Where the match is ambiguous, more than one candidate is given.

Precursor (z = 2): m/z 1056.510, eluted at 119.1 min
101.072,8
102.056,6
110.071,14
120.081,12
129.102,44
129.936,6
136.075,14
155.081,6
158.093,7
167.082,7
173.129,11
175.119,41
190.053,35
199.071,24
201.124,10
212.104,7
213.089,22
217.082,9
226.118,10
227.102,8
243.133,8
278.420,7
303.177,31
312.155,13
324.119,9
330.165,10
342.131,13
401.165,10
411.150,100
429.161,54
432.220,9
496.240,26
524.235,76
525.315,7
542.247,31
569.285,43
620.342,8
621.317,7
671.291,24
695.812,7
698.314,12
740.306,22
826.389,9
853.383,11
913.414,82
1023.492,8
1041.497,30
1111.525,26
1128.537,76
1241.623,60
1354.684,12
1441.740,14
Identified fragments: 101.072 Q immonium, 102.056 E immonium, 110.071 H immonium, 158.093 y1-NH3, 173.129 internal SL-CO, 175.119 y1, 199.071 internal ES-H2O, 201.124 internal SL, 213.089 b2, 217.082 internal ES, 243.133 internal LE, 303.177 y2, 312.155 internal ESL-H2O, 324.119 b3-H2O, 330.165 internal ESL, 342.131 b3, 401.165 a4, 411.150 b4-H2O, 429.161 b4, 432.220 y3, 524.235 b5-H2O, 542.247 b5, 569.285 y4, 621.317 y10^2+, 671.291 b6, 698.314 y5, 740.306 b7-H2O, 826.389 y6, 853.383 b8-H2O, 913.414 y7, 1023.492 y8-H2O, 1041.497 y8, 1111.525 y9-NH3, 1128.537 y9, 1241.623 y10, 1441.740 y12
Rank 1: (pyro)-QTESLESLLSKSQEHEQR (confident, 99%)
Modifications: cyclisation to pyroglutamate on the N-terminus | Species: Homo sapiens | Neutral mass: 2111.005 Da

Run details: The biological source of the sample is Homo sapiens. The sample: material: fibroblast cells; treatment: interleukin 1-beta; extract: nuclear protein fraction; method: data-dependent LC-MS/MS, Q Exactive, label-free. Enzyme used for proteolysis: trypsin. The method of fragmentation was HCD.